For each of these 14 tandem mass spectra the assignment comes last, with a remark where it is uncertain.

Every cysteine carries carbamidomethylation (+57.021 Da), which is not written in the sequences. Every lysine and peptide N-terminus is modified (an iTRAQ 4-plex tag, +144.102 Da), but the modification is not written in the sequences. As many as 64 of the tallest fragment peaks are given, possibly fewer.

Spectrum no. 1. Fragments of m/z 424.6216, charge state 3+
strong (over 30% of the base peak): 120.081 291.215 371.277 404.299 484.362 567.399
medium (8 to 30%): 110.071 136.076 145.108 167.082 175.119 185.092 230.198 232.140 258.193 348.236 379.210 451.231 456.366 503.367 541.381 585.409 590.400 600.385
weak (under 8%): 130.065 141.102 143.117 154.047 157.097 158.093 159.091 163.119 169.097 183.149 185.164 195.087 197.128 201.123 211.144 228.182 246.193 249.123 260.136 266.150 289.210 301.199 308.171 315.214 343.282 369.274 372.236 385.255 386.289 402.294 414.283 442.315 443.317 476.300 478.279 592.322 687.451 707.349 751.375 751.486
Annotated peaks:
mz,ion
291.215,y1 +K
404.299,y2 +L
503.367,y3 +V
590.400,y4 +S
687.451,y5 +P
301.199,y7^3+ +LT
258.193,b1 +L
371.277,b2 +L
484.362,b3 +L
585.409,b4 +T
386.289,y2-H2O
567.399,b4-H2O
751.486,b6-H2O
230.198,a1
343.282,a2
456.366,a3
157.097,PS-CO internal
167.082,PS-H2O internal
185.092,PS internal
145.108,tag ion
Interpretation: LLLTPSVLK [0.99]
PTMs: only the fixed ones; Formula: C55[13C]6H110N12[15N]2O14; Monoisotopic mass: 1270.8468 Da; Precursor mass error: -3.0 ppm; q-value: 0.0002; Measured neutral mass: 1270.843 Da

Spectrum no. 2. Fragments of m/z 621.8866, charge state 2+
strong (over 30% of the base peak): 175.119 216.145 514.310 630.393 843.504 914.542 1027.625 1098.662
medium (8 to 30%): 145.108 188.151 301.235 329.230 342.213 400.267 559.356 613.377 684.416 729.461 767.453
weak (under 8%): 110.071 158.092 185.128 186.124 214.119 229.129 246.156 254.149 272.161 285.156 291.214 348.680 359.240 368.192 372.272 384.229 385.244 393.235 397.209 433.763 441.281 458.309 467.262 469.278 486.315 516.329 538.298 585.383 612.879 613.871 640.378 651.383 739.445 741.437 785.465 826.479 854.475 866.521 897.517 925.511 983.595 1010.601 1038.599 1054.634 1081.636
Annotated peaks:
mz,ion
175.119,y1 +R
246.156,y2 +A
359.240,y3 +L
458.309,y4 +V
559.356,y5 +T
630.393,y6 +A
729.461,y7 +V
843.504,y8 +N
914.542,y9 +A
1027.625,y10 +L
216.145,b1 +A
329.230,b2 +L
400.267,b3 +A
514.310,b4 +N
613.377,b5 +V
684.416,b6 +A
785.465,b7 +T
158.092,y1-NH3
229.129,y2-NH3
342.213,y3-NH3
441.281,y4-NH3
826.479,y8-NH3
897.517,y9-NH3
1010.601,y10-NH3
767.453,b7-H2O
866.521,b8-H2O
188.151,a1
301.235,a2
372.272,a3
486.315,a4
585.383,a5
612.879,prec-H2O^2+
185.128,LA internal
186.124,NV-CO internal
214.119,NV internal
254.149,VAT-H2O internal
272.161,VAT internal
285.156,ANV internal
385.244,ATVL internal
145.108,tag ion
Interpretation: ALANVATVLAR [0.99]
PTMs: only the fixed ones; Formula: C52[13C]3H99N16[15N]O15; Monoisotopic mass: 1241.7578 Da; Precursor mass error: +0.7 ppm; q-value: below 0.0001; Measured neutral mass: 1241.759 Da

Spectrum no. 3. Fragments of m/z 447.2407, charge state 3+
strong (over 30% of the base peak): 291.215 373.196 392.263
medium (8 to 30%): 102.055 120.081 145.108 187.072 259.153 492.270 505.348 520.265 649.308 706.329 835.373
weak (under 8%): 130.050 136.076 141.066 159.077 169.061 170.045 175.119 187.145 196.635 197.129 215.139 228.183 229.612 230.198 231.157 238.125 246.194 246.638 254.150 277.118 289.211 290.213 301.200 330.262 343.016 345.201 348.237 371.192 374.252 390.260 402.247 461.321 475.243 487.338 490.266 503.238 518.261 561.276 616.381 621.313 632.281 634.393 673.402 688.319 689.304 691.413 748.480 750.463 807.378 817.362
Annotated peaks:
mz,ion
291.215,y1 +K
392.263,y2 +T
196.635,y2^2+
505.348,y3 +I
634.393,y4 +E
691.413,y5 +G
259.153,b1 +N
373.196,b2 +N
520.265,b3 +F
649.308,b4 +E
706.329,b5 +G
835.373,b6 +E
374.252,y2-H2O
487.338,y3-H2O
616.381,y4-H2O
673.402,y5-H2O
503.238,b3-NH3
632.281,b4-NH3
688.319,b5-H2O
689.304,b5-NH3
817.362,b6-H2O
231.157,a1
345.201,a2
492.270,a3
621.313,a4
807.378,a6
159.077,EG-CO internal
169.061,EG-H2O internal
187.072,EG internal
187.145,IT-CO internal
197.129,IT-H2O internal
215.139,IT internal
277.118,FE internal
102.055,Imm-E
120.081,Imm-F
145.108,tag ion
Interpretation: NNFEGEITK [0.99]
PTMs: only the fixed ones; Formula: C53[13C]6H94N14[15N]2O19; Monoisotopic mass: 1338.7023 Da; Precursor mass error: -1.5 ppm; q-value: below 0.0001; Measured neutral mass: 1338.700 Da

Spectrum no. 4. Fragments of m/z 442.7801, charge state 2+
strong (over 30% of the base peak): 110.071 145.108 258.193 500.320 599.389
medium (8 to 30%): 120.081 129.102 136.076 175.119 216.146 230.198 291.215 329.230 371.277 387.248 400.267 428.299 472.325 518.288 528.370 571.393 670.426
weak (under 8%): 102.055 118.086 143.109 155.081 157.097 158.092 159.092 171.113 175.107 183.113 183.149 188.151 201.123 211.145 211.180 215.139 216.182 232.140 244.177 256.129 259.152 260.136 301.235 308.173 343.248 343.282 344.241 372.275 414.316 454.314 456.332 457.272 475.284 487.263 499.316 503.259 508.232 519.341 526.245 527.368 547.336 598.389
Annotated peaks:
mz,ion
215.139,y2 +VP
258.193,b1 +L
371.277,b2 +L
500.320,b3 +E
599.389,b4 +V
670.426,b5 +A
230.198,a1
343.282,a2
472.325,a3
571.393,a4
171.113,VA internal
102.055,Imm-E
145.108,tag ion
Interpretation: LLEVAVP [0.95]
PTMs: only the fixed ones; Formula: C39[13C]3H73N8[15N]O11; Monoisotopic mass: 883.5501 Da; Precursor mass error: -5.0 ppm; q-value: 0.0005; Measured neutral mass: 883.546 Da

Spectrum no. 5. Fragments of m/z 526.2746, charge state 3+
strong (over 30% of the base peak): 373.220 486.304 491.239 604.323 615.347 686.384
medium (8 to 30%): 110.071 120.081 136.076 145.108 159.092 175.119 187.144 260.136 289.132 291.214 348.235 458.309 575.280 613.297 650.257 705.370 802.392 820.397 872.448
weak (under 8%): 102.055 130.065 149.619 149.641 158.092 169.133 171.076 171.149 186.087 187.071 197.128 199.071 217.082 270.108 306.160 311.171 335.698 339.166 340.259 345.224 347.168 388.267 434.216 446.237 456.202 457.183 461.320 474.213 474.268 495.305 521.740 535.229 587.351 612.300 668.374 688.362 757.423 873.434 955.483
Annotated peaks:
mz,ion
175.119,y1 +R
306.160,y2 +M
434.216,y3 +Q
491.239,y4 +G
604.323,y5 +I
705.370,y6 +T
820.397,y7 +D
260.136,b1 +D
373.220,b2 +L
486.304,b3 +I
615.347,b4 +E
686.384,b5 +A
757.423,b6 +A
872.448,b7 +D
158.092,y1-NH3
289.132,y2-NH3
474.213,y4-NH3
802.392,y7-H2O
668.374,b5-H2O
955.483,b8-H2O
345.224,a2
458.309,a3
587.351,a4
186.087,GQ internal
187.071,AD internal
199.071,DT-H2O internal
217.082,DT internal
102.055,Imm-E
145.108,tag ion
Interpretation: DLIEAADTIGQMR [0.99]
PTMs: only the fixed ones; Formula: C63[13C]3H113N18[15N]O23S; Monoisotopic mass: 1575.8048 Da; Precursor mass error: -1.8 ppm; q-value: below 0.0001; Measured neutral mass: 1575.802 Da

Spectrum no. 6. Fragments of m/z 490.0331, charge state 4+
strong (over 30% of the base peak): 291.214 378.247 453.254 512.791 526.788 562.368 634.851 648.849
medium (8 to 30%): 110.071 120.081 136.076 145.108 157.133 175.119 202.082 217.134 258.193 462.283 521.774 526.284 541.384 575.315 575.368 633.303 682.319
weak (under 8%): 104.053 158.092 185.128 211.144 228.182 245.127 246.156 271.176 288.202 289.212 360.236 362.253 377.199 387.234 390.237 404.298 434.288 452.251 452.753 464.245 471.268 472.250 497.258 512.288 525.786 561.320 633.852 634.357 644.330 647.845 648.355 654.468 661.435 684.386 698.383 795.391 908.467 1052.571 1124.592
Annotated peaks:
mz,ion
291.214,y1 +K
378.247,y2 +S
562.368,y4 +AL
661.435,y5 +V
258.193,b1 +L
387.234,b2 +E
633.303,b4 +MD
453.254,b5^2+ +K
1052.571,b6 +F
526.788,b6^2+
575.315,b7^2+ +P
648.849,b8^2+ +F
698.383,b9^2+ +V
360.236,y2-H2O
157.133,AL-CO internal
185.128,AL internal
217.134,FP-CO internal
245.127,FP internal
104.053,Imm-M
120.081,Imm-F
145.108,tag ion
Interpretation: LEMDKFPFVALSK [0.99]
PTMs: only the fixed ones; Formula: C84[13C]9H149N18[15N]3O22S; Monoisotopic mass: 1956.1120 Da; Precursor mass error: -4.4 ppm; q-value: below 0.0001; Measured neutral mass: 1956.103 Da

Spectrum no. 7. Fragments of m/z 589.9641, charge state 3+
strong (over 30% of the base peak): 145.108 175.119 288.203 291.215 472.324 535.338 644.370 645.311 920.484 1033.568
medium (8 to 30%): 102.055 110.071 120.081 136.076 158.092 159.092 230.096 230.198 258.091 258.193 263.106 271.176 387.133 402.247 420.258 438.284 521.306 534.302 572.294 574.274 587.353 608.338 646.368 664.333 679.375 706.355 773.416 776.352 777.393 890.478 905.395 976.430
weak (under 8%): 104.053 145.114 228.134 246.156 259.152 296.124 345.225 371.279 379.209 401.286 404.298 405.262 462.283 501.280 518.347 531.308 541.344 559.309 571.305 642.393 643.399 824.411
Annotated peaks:
mz,ion
291.215,y1 +K
420.258,y2 +E
521.306,y3 +T
608.338,y4 +S
679.375,y5 +A
259.152,b1 +N
574.274,b3 +WE
645.311,b4 +A
776.352,b5 +M
905.395,b6 +E
976.430,b7 +A
402.247,y2-H2O
102.055,Imm-E
104.053,Imm-M
159.092,Imm-W
145.108,tag ion
Interpretation: NWEAMEALASTEK [0.99]
PTMs: only the fixed ones; Formula: C71[13C]6H122N18[15N]2O25S; Monoisotopic mass: 1766.8753 Da; Precursor mass error: -2.7 ppm; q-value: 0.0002; Measured neutral mass: 1766.870 Da

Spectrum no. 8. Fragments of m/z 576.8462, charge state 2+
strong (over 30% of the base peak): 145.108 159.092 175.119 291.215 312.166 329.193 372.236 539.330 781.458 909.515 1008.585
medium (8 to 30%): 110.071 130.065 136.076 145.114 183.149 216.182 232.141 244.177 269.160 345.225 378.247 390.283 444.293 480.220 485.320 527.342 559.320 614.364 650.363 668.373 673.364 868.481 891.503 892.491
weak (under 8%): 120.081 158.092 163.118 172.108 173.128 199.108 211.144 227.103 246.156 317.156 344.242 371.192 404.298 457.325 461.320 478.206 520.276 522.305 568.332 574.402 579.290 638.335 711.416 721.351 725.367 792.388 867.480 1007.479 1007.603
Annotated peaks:
mz,ion
175.119,y1 +R
232.141,y2 +G
329.193,y3 +P
539.330,y5 +PI
668.373,y6 +E
781.458,y7 +L
909.515,y8 +Q
244.177,b1 +V
372.236,b2 +Q
485.320,b3 +L
614.364,b4 +E
711.416,b5 +P
158.092,y1-NH3
312.166,y3-NH3
522.305,y5-NH3
650.363,y6-H2O
891.503,y8-H2O
892.491,y8-NH3
216.182,a1
344.242,a2
457.325,a3
568.332,prec-NH3^2+
183.149,PI-CO internal
199.108,EP-CO internal
211.144,PI internal
227.103,EP internal
371.192,QLE internal
145.108,tag ion
Interpretation: VQLEPIPGR [0.99]
PTMs: only the fixed ones; Formula: C49[13C]3H89N14[15N]O14; Monoisotopic mass: 1151.6784 Da; Precursor mass error: -0.5 ppm; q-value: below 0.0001; Measured neutral mass: 1151.678 Da

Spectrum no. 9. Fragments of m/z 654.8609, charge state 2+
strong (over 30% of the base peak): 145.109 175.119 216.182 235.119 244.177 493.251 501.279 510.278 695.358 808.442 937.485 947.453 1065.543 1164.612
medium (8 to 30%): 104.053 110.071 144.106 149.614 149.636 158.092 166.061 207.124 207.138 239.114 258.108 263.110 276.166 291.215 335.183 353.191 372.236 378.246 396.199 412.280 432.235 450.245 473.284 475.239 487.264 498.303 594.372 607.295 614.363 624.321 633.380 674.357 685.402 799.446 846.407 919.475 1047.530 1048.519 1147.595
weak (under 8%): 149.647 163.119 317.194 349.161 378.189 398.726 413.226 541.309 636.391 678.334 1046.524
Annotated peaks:
mz,ion
175.119,y1 +R
276.166,y2 +T
413.226,y3 +H
510.278,y4 +P
624.321,y5 +N
695.358,y6 +A
808.442,y7 +L
937.485,y8 +E
1065.543,y9 +Q
244.177,b1 +V
372.236,b2 +Q
501.279,b3 +E
614.363,b4 +L
685.402,b5 +A
799.446,b6 +N
158.092,y1-NH3
396.199,y3-NH3
493.251,y4-NH3
607.295,y5-NH3
678.334,y6-NH3
919.475,y8-H2O
1047.530,y9-H2O
1048.519,y9-NH3
216.182,a1
473.284,a3
207.124,PH-CO internal
235.119,PH internal
239.114,HT internal
258.108,QE internal
349.161,NPH internal
110.071,Imm-H
145.109,tag ion
Interpretation: VQELANPHTR [0.99]
PTMs: only the fixed ones; Formula: C53[13C]3H93N18[15N]O17; Monoisotopic mass: 1307.7068 Da; Precursor mass error: +0.4 ppm; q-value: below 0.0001; Measured neutral mass: 1307.707 Da

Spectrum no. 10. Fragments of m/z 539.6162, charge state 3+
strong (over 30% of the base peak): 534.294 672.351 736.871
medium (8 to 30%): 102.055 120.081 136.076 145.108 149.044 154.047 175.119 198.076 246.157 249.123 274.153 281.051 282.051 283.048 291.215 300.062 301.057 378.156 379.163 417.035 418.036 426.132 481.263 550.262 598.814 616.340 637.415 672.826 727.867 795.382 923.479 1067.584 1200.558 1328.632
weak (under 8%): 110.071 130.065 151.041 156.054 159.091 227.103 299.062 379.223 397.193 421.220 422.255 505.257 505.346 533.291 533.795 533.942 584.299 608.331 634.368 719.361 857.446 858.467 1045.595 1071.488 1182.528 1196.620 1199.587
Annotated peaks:
mz,ion
291.215,y1 +K
1067.584,y8
534.294,y8^2+
1196.620,y9 +E
598.814,y9^2+
672.351,y10^2+ +F
274.153,b1 +E
421.220,b2 +F
550.262,b3 +E
246.157,a1
533.942,prec-NH3^3+
379.163,SQY internal
102.055,Imm-E
120.081,Imm-F
136.076,Imm-Y
145.108,tag ion
Interpretation: EFEEGLVSQYK [0.65] or another sequence or form [0.35]
Measured neutral mass: 1615.827 Da

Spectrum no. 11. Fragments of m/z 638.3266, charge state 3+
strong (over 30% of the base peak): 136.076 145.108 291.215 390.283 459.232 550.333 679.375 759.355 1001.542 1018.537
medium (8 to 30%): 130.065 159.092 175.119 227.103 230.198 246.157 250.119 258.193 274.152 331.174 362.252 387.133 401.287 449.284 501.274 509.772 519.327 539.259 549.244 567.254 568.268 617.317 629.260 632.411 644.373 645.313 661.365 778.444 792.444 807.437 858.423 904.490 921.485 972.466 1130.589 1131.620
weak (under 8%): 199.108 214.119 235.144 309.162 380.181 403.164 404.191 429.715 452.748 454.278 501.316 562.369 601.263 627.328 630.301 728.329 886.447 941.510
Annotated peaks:
mz,ion
291.215,y1 +K
362.252,y2 +A
449.284,y3 +S
550.333,y4 +T
679.375,y5 +E
778.444,y6 +V
941.510,y7 +Y
331.174,b2 +AD
459.232,b3 +Q
645.313,b4 +W
759.355,b5 +N
858.423,b6 +V
972.466,b7 +N
661.365,y5-H2O
617.317,a4
214.119,NV internal
136.076,Imm-Y
159.092,Imm-W
145.108,tag ion
Interpretation: ADQWNVNYVETSAK [0.99]
PTMs: only the fixed ones; Formula: C79[13C]6H129N21[15N]2O27; Monoisotopic mass: 1911.9570 Da; Precursor mass error: +0.5 ppm; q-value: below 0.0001; Measured neutral mass: 1911.958 Da

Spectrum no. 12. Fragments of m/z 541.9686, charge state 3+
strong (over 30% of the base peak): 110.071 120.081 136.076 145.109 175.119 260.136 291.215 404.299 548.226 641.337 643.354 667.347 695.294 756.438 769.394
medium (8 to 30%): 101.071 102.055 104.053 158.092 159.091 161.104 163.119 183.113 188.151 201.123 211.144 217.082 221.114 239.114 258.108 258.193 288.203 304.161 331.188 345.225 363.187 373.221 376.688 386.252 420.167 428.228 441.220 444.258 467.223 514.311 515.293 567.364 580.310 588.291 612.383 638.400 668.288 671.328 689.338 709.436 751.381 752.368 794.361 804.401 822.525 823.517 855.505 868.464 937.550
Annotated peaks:
mz,ion
175.119,y1 +R
304.161,y2 +E
441.220,y3 +H
221.114,y3^2+
641.337,y5 +VT
769.394,y6 +Q
868.464,y7 +V
258.193,b1 +L
386.252,b2 +Q
514.311,b3 +Q
643.354,b4 +E
756.438,b5 +L
855.505,b6 +V
158.092,y1-NH3
751.381,y6-H2O
752.368,y6-NH3
376.688,y6-NH3^2+
467.223,VTHE internal
101.071,Imm-Q
102.055,Imm-E
110.071,Imm-H
145.109,tag ion
Interpretation: LQQELVQVTHER [0.99]
PTMs: only the fixed ones; Formula: C67[13C]3H118N21[15N]O22; Monoisotopic mass: 1622.8862 Da; Precursor mass error: -1.4 ppm; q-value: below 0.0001; Measured neutral mass: 1622.884 Da

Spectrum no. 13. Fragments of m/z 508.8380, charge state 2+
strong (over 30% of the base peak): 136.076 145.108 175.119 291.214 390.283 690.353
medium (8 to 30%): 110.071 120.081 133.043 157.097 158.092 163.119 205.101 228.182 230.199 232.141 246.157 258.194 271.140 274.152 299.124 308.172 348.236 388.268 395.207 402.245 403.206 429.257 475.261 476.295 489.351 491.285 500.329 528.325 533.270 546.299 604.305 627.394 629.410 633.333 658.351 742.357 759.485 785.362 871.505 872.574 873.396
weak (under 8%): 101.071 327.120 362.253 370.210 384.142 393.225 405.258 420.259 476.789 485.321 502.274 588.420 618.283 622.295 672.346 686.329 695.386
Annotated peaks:
mz,ion
291.214,y1 +K
390.283,y2 +V
489.351,y3 +V
588.420,y4 +V
759.485,y6 +GN
258.194,b1 +I
429.257,b3 +GN
528.325,b4 +V
627.394,b5 +V
230.199,a1
500.329,prec-NH3^2+
271.140,GNV internal
370.210,GNVV internal
145.108,tag ion
Interpretation: IGNVVVK [0.98]
PTMs: only the fixed ones; Formula: C41[13C]6H85N11[15N]2O11; Monoisotopic mass: 1015.6634 Da; Precursor mass error: -1.9 ppm; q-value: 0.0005; Measured neutral mass: 1015.661 Da

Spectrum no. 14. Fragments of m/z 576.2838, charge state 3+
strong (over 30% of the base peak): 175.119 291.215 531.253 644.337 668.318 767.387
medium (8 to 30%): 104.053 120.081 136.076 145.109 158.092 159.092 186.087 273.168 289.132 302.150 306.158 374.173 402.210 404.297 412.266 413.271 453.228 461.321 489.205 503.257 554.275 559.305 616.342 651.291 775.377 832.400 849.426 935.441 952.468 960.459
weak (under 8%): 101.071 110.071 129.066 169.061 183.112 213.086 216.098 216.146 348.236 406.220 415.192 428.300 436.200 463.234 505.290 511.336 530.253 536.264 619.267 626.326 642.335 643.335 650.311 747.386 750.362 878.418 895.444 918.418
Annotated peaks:
mz,ion
175.119,y1 +R
306.158,y2 +M
453.228,y3 +F
554.275,y4 +T
668.318,y5 +N
767.387,y6 +V
895.444,y7 +Q
952.468,y8 +G
273.168,b1 +Q
402.210,b2 +E
531.253,b3 +E
644.337,b4 +L
775.377,b5 +M
832.400,b6 +G
960.459,b7 +Q
158.092,y1-NH3
289.132,y2-NH3
436.200,y3-NH3
536.264,y4-H2O
650.311,y5-H2O
651.291,y5-NH3
750.362,y6-NH3
878.418,y7-NH3
935.441,y8-NH3
626.326,b4-H2O
503.257,a3
616.342,a4
747.386,a5
186.087,GQ internal
216.098,NT internal
374.173,ELM internal
101.071,Imm-Q
104.053,Imm-M
120.081,Imm-F
145.109,tag ion
Interpretation: QEELMGQVNTFMR [0.99]
PTMs: only the fixed ones; Formula: C70[13C]3H119N20[15N]O23S2; Monoisotopic mass: 1725.8300 Da; Precursor mass error: -0.3 ppm; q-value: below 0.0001; Measured neutral mass: 1725.830 Da

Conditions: Derived from Mus musculus. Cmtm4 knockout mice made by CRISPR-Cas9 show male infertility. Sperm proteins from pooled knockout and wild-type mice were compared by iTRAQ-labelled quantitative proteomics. Recorded for this sample: material: sperm; itraq mix: Cmtm4 knockout and wild type. Proteolysis: trypsin. Acquisition instrument: Q Exactive.